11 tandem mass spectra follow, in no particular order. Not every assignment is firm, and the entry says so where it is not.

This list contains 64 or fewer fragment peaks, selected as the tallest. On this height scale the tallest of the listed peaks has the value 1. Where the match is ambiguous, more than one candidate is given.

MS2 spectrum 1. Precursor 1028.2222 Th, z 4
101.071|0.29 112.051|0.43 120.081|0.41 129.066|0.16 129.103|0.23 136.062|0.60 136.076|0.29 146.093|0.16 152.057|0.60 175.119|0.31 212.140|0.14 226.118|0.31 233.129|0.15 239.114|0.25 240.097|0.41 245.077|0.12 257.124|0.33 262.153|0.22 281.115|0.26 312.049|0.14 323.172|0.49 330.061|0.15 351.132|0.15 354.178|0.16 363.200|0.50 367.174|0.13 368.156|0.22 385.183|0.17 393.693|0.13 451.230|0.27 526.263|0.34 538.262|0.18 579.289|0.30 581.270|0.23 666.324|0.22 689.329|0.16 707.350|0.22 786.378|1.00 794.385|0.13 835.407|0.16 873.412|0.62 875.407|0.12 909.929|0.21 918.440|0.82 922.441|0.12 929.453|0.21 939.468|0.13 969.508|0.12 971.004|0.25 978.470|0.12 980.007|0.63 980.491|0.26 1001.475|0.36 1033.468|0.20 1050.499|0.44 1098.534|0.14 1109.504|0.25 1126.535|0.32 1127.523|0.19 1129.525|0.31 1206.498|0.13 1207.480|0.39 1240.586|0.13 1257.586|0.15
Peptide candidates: no peptide assigned

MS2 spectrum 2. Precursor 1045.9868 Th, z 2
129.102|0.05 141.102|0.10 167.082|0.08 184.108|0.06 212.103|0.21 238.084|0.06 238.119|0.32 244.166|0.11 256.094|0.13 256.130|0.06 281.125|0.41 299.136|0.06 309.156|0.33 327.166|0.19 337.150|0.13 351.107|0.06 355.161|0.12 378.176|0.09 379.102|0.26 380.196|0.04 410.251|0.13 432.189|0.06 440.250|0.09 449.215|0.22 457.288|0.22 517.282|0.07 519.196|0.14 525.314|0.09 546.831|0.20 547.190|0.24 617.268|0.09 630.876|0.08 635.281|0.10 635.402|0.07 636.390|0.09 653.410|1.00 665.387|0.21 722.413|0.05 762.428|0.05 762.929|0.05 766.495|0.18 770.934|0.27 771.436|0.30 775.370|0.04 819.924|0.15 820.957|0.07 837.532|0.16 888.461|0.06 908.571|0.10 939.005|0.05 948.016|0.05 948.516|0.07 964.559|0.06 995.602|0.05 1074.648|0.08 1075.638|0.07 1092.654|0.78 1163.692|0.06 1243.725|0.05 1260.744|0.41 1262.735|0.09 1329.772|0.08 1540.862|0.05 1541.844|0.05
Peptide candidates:
1) EGS(+79.97)VPNS(+79.97)PAPSAALPVGRPK 99%
Peak labels:
129.102|0.05[y1-H2O] 141.102|0.10[unassigned] 167.082|0.08[unassigned] 184.108|0.06[PN-CO internal] 212.103|0.21[PN internal] 238.084|0.06[unassigned] 238.119|0.32[APS-H2O internal] 244.166|0.11[y2] 256.094|0.13[b3-H3PO4] 256.130|0.06[APS internal] 281.125|0.41[unassigned] 299.136|0.06[unassigned] 309.156|0.33[unassigned] 327.166|0.19[APSA internal] 337.150|0.13[unassigned] 351.107|0.06[unassigned] 355.161|0.12[b4-H3PO4] 378.176|0.09[unassigned] 379.102|0.26[PNS(+79.97) internal] 380.196|0.04[unassigned] 410.251|0.13[PVGR internal] 432.189|0.06[unassigned] 440.250|0.09[PSAAL internal] 449.215|0.22[unassigned] 457.288|0.22[y4] 517.282|0.07[unassigned] 519.196|0.14[unassigned] 525.314|0.09[unassigned] 546.831|0.20[y11²⁺] 547.190|0.24[PNS(+79.97)PA internal] 617.268|0.09[unassigned] 630.876|0.08[y13²⁺] 635.281|0.10[unassigned] 635.402|0.07[unassigned] 636.390|0.09[y6-NH3] 653.410|1.00[y6] 665.387|0.21[y14-H3PO4²⁺] 722.413|0.05[y15-H3PO4²⁺] 762.428|0.05[unassigned] 762.929|0.05[unassigned] 766.495|0.18[y7] 770.934|0.27[y16-H3PO4²⁺] 771.436|0.30[y16-H3PO4²⁺ 13C] 775.370|0.04[unassigned] 819.924|0.15[y16²⁺] 820.957|0.07[unassigned] 837.532|0.16[y8] 888.461|0.06[unassigned] 908.571|0.10[y9] 939.005|0.05[unassigned] 948.016|0.05[unassigned] 948.516|0.07[unassigned] 964.559|0.06[unassigned] 995.602|0.05[y10] 1074.648|0.08[y11-H2O] 1075.638|0.07[y11-NH3] 1092.654|0.78[y11] 1163.692|0.06[y12] 1243.725|0.05[y13-NH3] 1260.744|0.41[y13] 1262.735|0.09[unassigned] 1329.772|0.08[y14-H3PO4] 1540.862|0.05[y16-H3PO4] 1541.844|0.05[y16-H3PO4 13C]

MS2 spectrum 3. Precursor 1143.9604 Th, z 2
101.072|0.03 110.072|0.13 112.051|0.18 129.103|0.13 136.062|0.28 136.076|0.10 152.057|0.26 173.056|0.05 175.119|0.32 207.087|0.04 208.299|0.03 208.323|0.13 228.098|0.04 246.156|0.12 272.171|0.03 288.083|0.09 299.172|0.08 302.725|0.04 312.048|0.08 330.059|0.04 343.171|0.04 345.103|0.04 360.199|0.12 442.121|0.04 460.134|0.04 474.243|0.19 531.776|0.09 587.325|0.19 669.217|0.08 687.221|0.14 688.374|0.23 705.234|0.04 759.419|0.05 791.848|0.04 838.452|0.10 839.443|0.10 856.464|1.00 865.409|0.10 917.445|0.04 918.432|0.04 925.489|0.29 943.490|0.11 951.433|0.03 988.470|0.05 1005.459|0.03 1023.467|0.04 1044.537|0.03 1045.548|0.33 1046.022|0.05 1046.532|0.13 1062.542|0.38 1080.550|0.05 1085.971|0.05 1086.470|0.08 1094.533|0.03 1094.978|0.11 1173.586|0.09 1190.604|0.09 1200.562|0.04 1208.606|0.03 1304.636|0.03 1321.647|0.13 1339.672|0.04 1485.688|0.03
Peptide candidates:
1) DGDGDSSAYMQHS(+79.97)PATLNNAR 99%
Peak labels:
101.072|0.03[imm(Q)] 110.072|0.13[imm(H)] 112.051|0.18[unassigned] 129.103|0.13[unassigned] 136.062|0.28[unassigned] 136.076|0.10[imm(Y)] 152.057|0.26[unassigned] 173.056|0.05[b2] 175.119|0.32[y1] 207.087|0.04[unassigned] 208.299|0.03[unassigned] 208.323|0.13[unassigned] 228.098|0.04[unassigned] 246.156|0.12[y2] 272.171|0.03[unassigned] 288.083|0.09[b3] 299.172|0.08[unassigned] 302.725|0.04[unassigned] 312.048|0.08[unassigned] 330.059|0.04[unassigned] 343.171|0.04[y3-NH3] 345.103|0.04[b4] 360.199|0.12[y3] 442.121|0.04[b5-H2O] 460.134|0.04[b5] 474.243|0.19[y4] 531.776|0.09[y10-H3PO4²⁺] 587.325|0.19[y5] 669.217|0.08[unassigned] 687.221|0.14[b8-H2O] 688.374|0.23[y6] 705.234|0.04[b8] 759.419|0.05[y7] 791.848|0.04[y13²⁺] 838.452|0.10[y8-H2O] 839.443|0.10[y8-NH3] 856.464|1.00[y8] 865.409|0.10[y16-H3PO4²⁺] 917.445|0.04[unassigned] 918.432|0.04[unassigned] 925.489|0.29[y9-H3PO4] 943.490|0.11[unassigned] 951.433|0.03[y18-H3PO4²⁺] 988.470|0.05[unassigned] 1005.459|0.03[y9-H2O] 1023.467|0.04[y9] 1044.537|0.03[unassigned] 1045.548|0.33[unassigned] 1046.022|0.05[unassigned] 1046.532|0.13[unassigned] 1062.542|0.38[y10-H3PO4] 1080.550|0.05[unassigned] 1085.971|0.05[unassigned] 1086.470|0.08[unassigned] 1094.533|0.03[unassigned] 1094.978|0.11[precursor-H3PO4²⁺] 1173.586|0.09[unassigned] 1190.604|0.09[y11-H3PO4] 1200.562|0.04[unassigned] 1208.606|0.03[unassigned] 1304.636|0.03[unassigned] 1321.647|0.13[y12-H3PO4] 1339.672|0.04[unassigned] 1485.688|0.03[unassigned]

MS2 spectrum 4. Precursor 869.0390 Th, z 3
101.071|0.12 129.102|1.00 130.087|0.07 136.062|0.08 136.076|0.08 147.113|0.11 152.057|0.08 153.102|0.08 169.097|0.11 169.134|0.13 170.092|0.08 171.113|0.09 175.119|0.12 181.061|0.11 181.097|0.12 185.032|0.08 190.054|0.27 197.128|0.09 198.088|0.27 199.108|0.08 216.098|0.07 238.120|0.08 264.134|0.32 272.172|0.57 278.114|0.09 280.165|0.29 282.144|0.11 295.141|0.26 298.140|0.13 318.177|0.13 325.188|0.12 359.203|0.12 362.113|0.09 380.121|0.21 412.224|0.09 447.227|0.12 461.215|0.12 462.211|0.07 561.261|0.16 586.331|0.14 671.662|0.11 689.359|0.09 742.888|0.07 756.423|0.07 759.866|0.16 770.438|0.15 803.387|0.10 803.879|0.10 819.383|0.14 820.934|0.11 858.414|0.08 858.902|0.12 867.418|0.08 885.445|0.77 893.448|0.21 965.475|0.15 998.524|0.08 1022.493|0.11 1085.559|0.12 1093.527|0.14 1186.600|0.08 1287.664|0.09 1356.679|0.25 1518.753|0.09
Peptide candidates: no peptide assigned

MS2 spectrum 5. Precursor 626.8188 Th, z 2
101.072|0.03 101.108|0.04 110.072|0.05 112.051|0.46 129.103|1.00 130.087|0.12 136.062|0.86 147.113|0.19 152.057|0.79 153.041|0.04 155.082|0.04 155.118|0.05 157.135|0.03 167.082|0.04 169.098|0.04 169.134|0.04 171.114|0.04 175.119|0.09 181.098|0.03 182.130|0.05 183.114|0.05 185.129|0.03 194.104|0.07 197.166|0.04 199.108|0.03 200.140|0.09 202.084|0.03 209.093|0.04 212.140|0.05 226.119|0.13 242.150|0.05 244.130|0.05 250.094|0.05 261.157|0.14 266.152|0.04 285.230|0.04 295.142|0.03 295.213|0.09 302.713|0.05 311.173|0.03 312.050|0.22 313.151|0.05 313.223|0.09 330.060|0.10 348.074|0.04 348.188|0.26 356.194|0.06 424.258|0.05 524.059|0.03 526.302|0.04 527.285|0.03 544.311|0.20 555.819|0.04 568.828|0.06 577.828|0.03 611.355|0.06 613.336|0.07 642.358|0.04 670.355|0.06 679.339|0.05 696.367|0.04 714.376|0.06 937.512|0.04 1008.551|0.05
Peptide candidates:
1) KAIQTS(+79.97)PVSNK 95%
2) KAIQT(+79.97)SPVSNK 5%
The site of the modification is ambiguous.
Peak labels, taking the likeliest candidate:
101.072|0.03[imm(Q)] 101.108|0.04[a1] 110.072|0.05[unassigned] 112.051|0.46[unassigned] 129.103|1.00[y1-H2O] 130.087|0.12[y1-NH3] 136.062|0.86[unassigned] 147.113|0.19[y1] 152.057|0.79[unassigned] 153.041|0.04[unassigned] 155.082|0.04[unassigned] 155.118|0.05[unassigned] 157.135|0.03[unassigned] 167.082|0.04[unassigned] 169.098|0.04[unassigned] 169.134|0.04[unassigned] 171.114|0.04[unassigned] 175.119|0.09[unassigned] 181.098|0.03[unassigned] 182.130|0.05[b2-H2O] 183.114|0.05[b2-NH3] 185.129|0.03[unassigned] 194.104|0.07[unassigned] 197.166|0.04[unassigned] 199.108|0.03[unassigned] 200.140|0.09[b2] 202.084|0.03[unassigned] 209.093|0.04[unassigned] 212.140|0.05[unassigned] 226.119|0.13[unassigned] 242.150|0.05[unassigned] 244.130|0.05[y2-NH3] 250.094|0.05[unassigned] 261.157|0.14[y2] 266.152|0.04[unassigned] 285.230|0.04[a3] 295.142|0.03[unassigned] 295.213|0.09[b3-H2O] 302.713|0.05[unassigned] 311.173|0.03[unassigned] 312.050|0.22[unassigned] 313.151|0.05[unassigned] 313.223|0.09[b3] 330.060|0.10[unassigned] 348.074|0.04[unassigned] 348.188|0.26[y3] 356.194|0.06[unassigned] 424.258|0.05[b4-NH3] 524.059|0.03[unassigned] 526.302|0.04[y5-H2O] 527.285|0.03[y5-NH3] 544.311|0.20[y5] 555.819|0.04[unassigned] 568.828|0.06[unassigned] 577.828|0.03[precursor-H3PO4²⁺] 611.355|0.06[b6-H3PO4] 613.336|0.07[y6-H3PO4] 642.358|0.04[unassigned] 670.355|0.06[unassigned] 679.339|0.05[unassigned] 696.367|0.04[unassigned] 714.376|0.06[y7-H3PO4] 937.512|0.04[unassigned] 1008.551|0.05[b10-H3PO4]

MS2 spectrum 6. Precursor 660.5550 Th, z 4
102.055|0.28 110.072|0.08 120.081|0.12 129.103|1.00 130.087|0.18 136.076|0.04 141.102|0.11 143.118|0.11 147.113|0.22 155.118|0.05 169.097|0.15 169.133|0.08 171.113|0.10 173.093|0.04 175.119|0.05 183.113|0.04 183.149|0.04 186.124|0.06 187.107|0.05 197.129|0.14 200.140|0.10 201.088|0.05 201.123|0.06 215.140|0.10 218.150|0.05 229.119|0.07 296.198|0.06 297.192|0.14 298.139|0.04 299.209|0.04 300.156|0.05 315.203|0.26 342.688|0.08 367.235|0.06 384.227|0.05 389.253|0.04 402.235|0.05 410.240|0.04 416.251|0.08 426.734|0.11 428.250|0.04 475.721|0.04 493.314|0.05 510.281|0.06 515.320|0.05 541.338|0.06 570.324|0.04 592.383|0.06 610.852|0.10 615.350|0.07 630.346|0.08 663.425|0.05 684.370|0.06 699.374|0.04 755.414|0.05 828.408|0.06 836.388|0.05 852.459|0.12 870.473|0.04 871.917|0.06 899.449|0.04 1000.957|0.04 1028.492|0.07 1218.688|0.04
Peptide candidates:
1) KAVEIEEADS(+79.97)EREEEGKDVTPAK 99%
Peak labels:
102.055|0.28[imm(E)] 110.072|0.08[unassigned] 120.081|0.12[unassigned] 129.103|1.00[y1-H2O] 130.087|0.18[y1-NH3] 136.076|0.04[unassigned] 141.102|0.11[b3-H2O²⁺] 143.118|0.11[unassigned] 147.113|0.22[y1] 155.118|0.05[unassigned] 169.097|0.15[unassigned] 169.133|0.08[unassigned] 171.113|0.10[unassigned] 173.093|0.04[unassigned] 175.119|0.05[unassigned] 183.113|0.04[b2-NH3] 183.149|0.04[unassigned] 186.124|0.06[unassigned] 187.107|0.05[unassigned] 197.129|0.14[unassigned] 200.140|0.10[b2] 201.088|0.05[unassigned] 201.123|0.06[y2-NH3] 215.140|0.10[unassigned] 218.150|0.05[y2] 229.119|0.07[unassigned] 296.198|0.06[unassigned] 297.192|0.14[y3-H2O] 298.139|0.04[unassigned] 299.209|0.04[b3] 300.156|0.05[AVE internal] 315.203|0.26[y3] 342.688|0.08[unassigned] 367.235|0.06[unassigned] 384.227|0.05[unassigned] 389.253|0.04[unassigned] 402.235|0.05[unassigned] 410.240|0.04[b4-H2O] 416.251|0.08[y4] 426.734|0.11[unassigned] 428.250|0.04[b4] 475.721|0.04[unassigned] 493.314|0.05[unassigned] 510.281|0.06[unassigned] 515.320|0.05[y5] 541.338|0.06[b5] 570.324|0.04[unassigned] 592.383|0.06[unassigned] 610.852|0.10[unassigned] 615.350|0.07[unassigned] 630.346|0.08[y6] 663.425|0.05[unassigned] 684.370|0.06[unassigned] 699.374|0.04[unassigned] 755.414|0.05[unassigned] 828.408|0.06[unassigned] 836.388|0.05[unassigned] 852.459|0.12[unassigned] 870.473|0.04[unassigned] 871.917|0.06[y16-H3PO4²⁺] 899.449|0.04[unassigned] 1000.957|0.04[y18-H3PO4²⁺] 1028.492|0.07[unassigned] 1218.688|0.04[unassigned]

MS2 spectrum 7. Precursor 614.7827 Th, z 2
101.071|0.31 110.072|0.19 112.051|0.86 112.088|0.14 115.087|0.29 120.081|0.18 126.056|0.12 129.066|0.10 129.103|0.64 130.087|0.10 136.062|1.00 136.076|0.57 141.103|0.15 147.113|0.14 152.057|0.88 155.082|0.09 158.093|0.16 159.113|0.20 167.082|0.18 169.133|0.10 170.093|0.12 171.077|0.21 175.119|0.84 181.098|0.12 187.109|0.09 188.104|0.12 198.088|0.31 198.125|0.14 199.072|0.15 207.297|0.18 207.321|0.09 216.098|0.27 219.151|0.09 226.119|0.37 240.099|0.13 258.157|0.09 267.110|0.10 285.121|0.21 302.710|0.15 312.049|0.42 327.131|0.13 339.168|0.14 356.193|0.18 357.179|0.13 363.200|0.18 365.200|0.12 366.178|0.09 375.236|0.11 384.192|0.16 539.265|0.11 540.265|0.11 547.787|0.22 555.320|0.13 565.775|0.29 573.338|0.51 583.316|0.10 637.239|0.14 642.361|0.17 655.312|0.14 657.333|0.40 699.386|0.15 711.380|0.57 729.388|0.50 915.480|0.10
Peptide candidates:
1) QSSVSS(+79.97)PTSIR 95%
Peak labels:
101.071|0.31[a1] 110.072|0.19[unassigned] 112.051|0.86[unassigned] 112.088|0.14[imm(R-NH3)] 115.087|0.29[unassigned] 120.081|0.18[unassigned] 126.056|0.12[unassigned] 129.066|0.10[unassigned] 129.103|0.64[unassigned] 130.087|0.10[unassigned] 136.062|1.00[unassigned] 136.076|0.57[unassigned] 141.103|0.15[unassigned] 147.113|0.14[unassigned] 152.057|0.88[unassigned] 155.082|0.09[unassigned] 158.093|0.16[y1-NH3] 159.113|0.20[unassigned] 167.082|0.18[unassigned] 169.133|0.10[unassigned] 170.093|0.12[unassigned] 171.077|0.21[unassigned] 175.119|0.84[y1] 181.098|0.12[unassigned] 187.109|0.09[unassigned] 188.104|0.12[a2] 198.088|0.31[b2-H2O] 198.125|0.14[unassigned] 199.072|0.15[b2-NH3] 207.297|0.18[unassigned] 207.321|0.09[unassigned] 216.098|0.27[b2] 219.151|0.09[unassigned] 226.119|0.37[unassigned] 240.099|0.13[unassigned] 258.157|0.09[unassigned] 267.110|0.10[unassigned] 285.121|0.21[b3-H2O] 302.710|0.15[unassigned] 312.049|0.42[unassigned] 327.131|0.13[unassigned] 339.168|0.14[unassigned] 356.193|0.18[unassigned] 357.179|0.13[unassigned] 363.200|0.18[unassigned] 365.200|0.12[y7-H3PO4²⁺] 366.178|0.09[unassigned] 375.236|0.11[y3] 384.192|0.16[b4-H2O] 539.265|0.11[unassigned] 540.265|0.11[unassigned] 547.787|0.22[unassigned] 555.320|0.13[y5-H2O] 565.775|0.29[precursor-H3PO4²⁺] 573.338|0.51[y5] 583.316|0.10[unassigned] 637.239|0.14[unassigned] 642.361|0.17[y6-H3PO4] 655.312|0.14[b7-H3PO4] 657.333|0.40[unassigned] 699.386|0.15[unassigned] 711.380|0.57[unassigned] 729.388|0.50[y7-H3PO4] 915.480|0.10[y9-H3PO4]

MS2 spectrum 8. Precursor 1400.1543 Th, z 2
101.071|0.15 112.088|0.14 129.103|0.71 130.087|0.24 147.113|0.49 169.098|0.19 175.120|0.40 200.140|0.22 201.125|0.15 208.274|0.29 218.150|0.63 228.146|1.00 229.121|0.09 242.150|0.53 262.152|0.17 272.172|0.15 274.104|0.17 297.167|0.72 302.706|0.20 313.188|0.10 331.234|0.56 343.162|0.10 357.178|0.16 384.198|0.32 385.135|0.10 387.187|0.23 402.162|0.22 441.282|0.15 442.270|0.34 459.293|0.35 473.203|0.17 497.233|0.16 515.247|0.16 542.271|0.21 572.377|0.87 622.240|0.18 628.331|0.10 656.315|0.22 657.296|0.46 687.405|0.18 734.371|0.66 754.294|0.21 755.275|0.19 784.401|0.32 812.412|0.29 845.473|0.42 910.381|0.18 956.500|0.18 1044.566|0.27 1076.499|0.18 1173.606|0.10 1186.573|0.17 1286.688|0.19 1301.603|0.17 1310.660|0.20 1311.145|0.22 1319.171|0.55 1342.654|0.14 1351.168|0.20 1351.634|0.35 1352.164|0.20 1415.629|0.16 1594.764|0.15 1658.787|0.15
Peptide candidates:
1) RAS(+79.97)SSANGVM(+15.99)NINDLEAQGTDLQIAK 70%
2) RASS(+79.97)SANGVM(+15.99)NINDLEAQGTDLQIAK 20%
3) RASSS(+79.97)ANGVM(+15.99)NINDLEAQGTDLQIAK 10%
The site of the modification is ambiguous.
Peak labels, taking the likeliest candidate:
101.071|0.15[imm(Q)] 112.088|0.14[imm(R-NH3)] 129.103|0.71[y1-H2O] 130.087|0.24[y1-NH3] 147.113|0.49[y1] 169.098|0.19[unassigned] 175.120|0.40[unassigned] 200.140|0.22[y2-H2O] 201.125|0.15[y2-NH3] 208.274|0.29[unassigned] 218.150|0.63[y2] 228.146|1.00[b2] 229.121|0.09[DL internal] 242.150|0.53[LQ internal] 262.152|0.17[unassigned] 272.172|0.15[unassigned] 274.104|0.17[GTD internal] 297.167|0.72[b3-H3PO4] 302.706|0.20[unassigned] 313.188|0.10[QIA internal] 331.234|0.56[y3] 343.162|0.10[IND internal] 357.178|0.16[DLQ internal] 384.198|0.32[b4-H3PO4] 385.135|0.10[unassigned] 387.187|0.23[GTDL internal] 402.162|0.22[QGTD internal] 441.282|0.15[y4-H2O] 442.270|0.34[y4-NH3] 459.293|0.35[y4] 473.203|0.17[unassigned] 497.233|0.16[unassigned] 515.247|0.16[unassigned] 542.271|0.21[b6-H3PO4] 572.377|0.87[y5] 622.240|0.18[b6-H2O] 628.331|0.10[unassigned] 656.315|0.22[b7-H3PO4] 657.296|0.46[unassigned] 687.405|0.18[y6] 734.371|0.66[unassigned] 754.294|0.21[b7] 755.275|0.19[unassigned] 784.401|0.32[unassigned] 812.412|0.29[b9-H3PO4] 845.473|0.42[y8] 910.381|0.18[b9] 956.500|0.18[y9-NH3] 1044.566|0.27[y10] 1076.499|0.18[unassigned] 1173.606|0.10[y11] 1186.573|0.17[b12-H3PO4] 1286.688|0.19[y12] 1301.603|0.17[unassigned] 1310.660|0.20[unassigned] 1311.145|0.22[unassigned] 1319.171|0.55[unassigned] 1342.654|0.14[unassigned] 1351.168|0.20[precursor-H3PO4²⁺] 1351.634|0.35[unassigned] 1352.164|0.20[unassigned] 1415.629|0.16[b14-H3PO4] 1594.764|0.15[unassigned] 1658.787|0.15[unassigned]

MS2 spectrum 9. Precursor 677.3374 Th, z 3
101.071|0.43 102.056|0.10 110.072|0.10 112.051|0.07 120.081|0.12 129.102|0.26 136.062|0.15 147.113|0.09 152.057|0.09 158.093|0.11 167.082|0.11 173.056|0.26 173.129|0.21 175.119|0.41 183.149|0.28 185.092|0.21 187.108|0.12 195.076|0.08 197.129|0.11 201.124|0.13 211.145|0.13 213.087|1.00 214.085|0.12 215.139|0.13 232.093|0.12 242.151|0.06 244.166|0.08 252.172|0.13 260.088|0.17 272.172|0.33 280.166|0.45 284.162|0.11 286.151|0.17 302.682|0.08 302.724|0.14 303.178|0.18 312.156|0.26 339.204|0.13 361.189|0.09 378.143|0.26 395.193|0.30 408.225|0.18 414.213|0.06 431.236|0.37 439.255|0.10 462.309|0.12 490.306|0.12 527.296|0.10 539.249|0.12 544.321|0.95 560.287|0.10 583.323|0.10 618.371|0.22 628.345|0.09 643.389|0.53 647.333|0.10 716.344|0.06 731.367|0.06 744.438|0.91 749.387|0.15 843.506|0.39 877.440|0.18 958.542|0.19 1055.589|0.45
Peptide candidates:
1) DGSPIS(+79.97)PIQPDVTVLQQR 95%
2) DGS(+79.97)PISPIQPDVTVLQQR 5%
The site of the modification is ambiguous.
Peak labels, taking the likeliest candidate:
101.071|0.43[imm(Q)] 102.056|0.10[unassigned] 110.072|0.10[unassigned] 112.051|0.07[unassigned] 120.081|0.12[unassigned] 129.102|0.26[unassigned] 136.062|0.15[unassigned] 147.113|0.09[unassigned] 152.057|0.09[unassigned] 158.093|0.11[y1-NH3] 167.082|0.11[SP-H2O internal] 173.056|0.26[b2] 173.129|0.21[VT-CO internal] 175.119|0.41[y1] 183.149|0.28[PI-CO internal] 185.092|0.21[SP internal] 187.108|0.12[unassigned] 195.076|0.08[unassigned] 197.129|0.11[unassigned] 201.124|0.13[VT internal] 211.145|0.13[PI internal] 213.087|1.00[PD internal] 214.085|0.12[unassigned] 215.139|0.13[unassigned] 232.093|0.12[a3] 242.151|0.06[IQ internal] 244.166|0.08[unassigned] 252.172|0.13[unassigned] 260.088|0.17[b3] 272.172|0.33[unassigned] 280.166|0.45[unassigned] 284.162|0.11[unassigned] 286.151|0.17[y2-NH3] 302.682|0.08[unassigned] 302.724|0.14[unassigned] 303.178|0.18[y2] 312.156|0.26[PDV internal] 339.204|0.13[PIQ internal] 361.189|0.09[unassigned] 378.143|0.26[PIS(+79.97) internal] 395.193|0.30[unassigned] 408.225|0.18[unassigned] 414.213|0.06[y3-NH3] 431.236|0.37[y3] 439.255|0.10[unassigned] 462.309|0.12[unassigned] 490.306|0.12[unassigned] 527.296|0.10[y4-NH3] 539.249|0.12[b6-H3PO4] 544.321|0.95[y4] 560.287|0.10[unassigned] 583.323|0.10[y10-H2O²⁺] 618.371|0.22[unassigned] 628.345|0.09[unassigned] 643.389|0.53[y5] 647.333|0.10[unassigned] 716.344|0.06[PIS(+79.97)PIQ internal] 731.367|0.06[unassigned] 744.438|0.91[y6] 749.387|0.15[b8-H3PO4] 843.506|0.39[y7] 877.440|0.18[b9-H3PO4] 958.542|0.19[y8] 1055.589|0.45[y9]

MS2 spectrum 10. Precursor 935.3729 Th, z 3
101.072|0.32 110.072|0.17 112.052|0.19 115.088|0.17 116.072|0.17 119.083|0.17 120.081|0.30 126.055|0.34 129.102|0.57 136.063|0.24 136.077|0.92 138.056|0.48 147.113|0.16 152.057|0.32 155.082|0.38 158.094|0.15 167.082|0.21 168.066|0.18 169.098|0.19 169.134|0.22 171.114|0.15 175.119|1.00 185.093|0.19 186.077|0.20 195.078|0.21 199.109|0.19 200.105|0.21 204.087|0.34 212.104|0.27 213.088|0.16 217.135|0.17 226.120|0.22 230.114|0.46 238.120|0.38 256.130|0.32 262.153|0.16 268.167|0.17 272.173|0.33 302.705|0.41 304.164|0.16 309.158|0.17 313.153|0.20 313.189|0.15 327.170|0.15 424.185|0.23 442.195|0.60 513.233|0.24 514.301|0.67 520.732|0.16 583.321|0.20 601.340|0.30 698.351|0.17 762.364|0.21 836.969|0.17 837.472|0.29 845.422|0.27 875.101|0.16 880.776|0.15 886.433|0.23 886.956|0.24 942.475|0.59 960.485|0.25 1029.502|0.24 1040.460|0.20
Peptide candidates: unknown

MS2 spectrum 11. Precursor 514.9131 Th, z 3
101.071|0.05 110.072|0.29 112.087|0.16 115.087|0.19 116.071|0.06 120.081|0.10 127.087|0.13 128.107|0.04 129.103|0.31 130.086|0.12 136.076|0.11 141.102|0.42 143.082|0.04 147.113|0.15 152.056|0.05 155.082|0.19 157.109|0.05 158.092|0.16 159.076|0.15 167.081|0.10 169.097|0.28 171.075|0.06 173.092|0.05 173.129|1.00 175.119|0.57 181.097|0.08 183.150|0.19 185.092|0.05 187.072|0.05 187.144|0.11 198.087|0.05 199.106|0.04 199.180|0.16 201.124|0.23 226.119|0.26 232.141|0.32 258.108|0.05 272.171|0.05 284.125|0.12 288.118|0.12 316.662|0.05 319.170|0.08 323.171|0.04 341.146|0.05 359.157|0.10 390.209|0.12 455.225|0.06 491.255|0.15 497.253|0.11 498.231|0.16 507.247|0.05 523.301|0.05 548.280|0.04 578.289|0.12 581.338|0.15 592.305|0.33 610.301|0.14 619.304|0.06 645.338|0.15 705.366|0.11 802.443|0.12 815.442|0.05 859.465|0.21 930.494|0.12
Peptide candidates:
1) STRPGSVS(+79.97)LSTAGSR 60%
2) STRPGS(+79.97)VSLSTAGSR 20%
3) S(+79.97)TRPGSVSLSTAGSR 10%
The site of the modification is ambiguous.
Peak labels, taking the likeliest candidate:
101.071|0.05[unassigned] 110.072|0.29[unassigned] 112.087|0.16[imm(R-NH3)] 115.087|0.19[unassigned] 116.071|0.06[unassigned] 120.081|0.10[unassigned] 127.087|0.13[unassigned] 128.107|0.04[unassigned] 129.103|0.31[unassigned] 130.086|0.12[unassigned] 136.076|0.11[unassigned] 141.102|0.42[unassigned] 143.082|0.04[unassigned] 147.113|0.15[unassigned] 152.056|0.05[unassigned] 155.082|0.19[unassigned] 157.109|0.05[y1-H2O] 158.092|0.16[y1-NH3] 159.076|0.15[unassigned] 167.081|0.10[unassigned] 169.097|0.28[unassigned] 171.075|0.06[b2-H2O] 173.092|0.05[b3²⁺] 173.129|1.00[unassigned] 175.119|0.57[y1] 181.097|0.08[unassigned] 183.150|0.19[unassigned] 185.092|0.05[unassigned] 187.072|0.05[unassigned] 187.144|0.11[unassigned] 198.087|0.05[unassigned] 199.106|0.04[unassigned] 199.180|0.16[unassigned] 201.124|0.23[unassigned] 226.119|0.26[unassigned] 232.141|0.32[unassigned] 258.108|0.05[unassigned] 272.171|0.05[unassigned] 284.125|0.12[unassigned] 288.118|0.12[unassigned] 316.662|0.05[unassigned] 319.170|0.08[y3] 323.171|0.04[unassigned] 341.146|0.05[unassigned] 359.157|0.10[unassigned] 390.209|0.12[y4] 455.225|0.06[unassigned] 491.255|0.15[y5] 497.253|0.11[unassigned] 498.231|0.16[unassigned] 507.247|0.05[unassigned] 523.301|0.05[unassigned] 548.280|0.04[unassigned] 578.289|0.12[y6] 581.338|0.15[unassigned] 592.305|0.33[b13-H3PO4²⁺] 610.301|0.14[unassigned] 619.304|0.06[unassigned] 645.338|0.15[unassigned] 705.366|0.11[unassigned] 802.443|0.12[unassigned] 815.442|0.05[unassigned] 859.465|0.21[y9-H3PO4] 930.494|0.12[unassigned]

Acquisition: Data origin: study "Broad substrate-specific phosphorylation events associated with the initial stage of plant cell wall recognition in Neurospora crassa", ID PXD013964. The analysed material came from Neurospora crassa. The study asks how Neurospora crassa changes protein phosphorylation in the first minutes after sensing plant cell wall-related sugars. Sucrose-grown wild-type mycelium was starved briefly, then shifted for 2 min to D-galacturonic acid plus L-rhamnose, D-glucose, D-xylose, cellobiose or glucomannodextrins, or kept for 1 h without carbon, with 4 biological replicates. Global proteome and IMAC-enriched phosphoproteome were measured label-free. Instrument of acquisition: Q Exactive.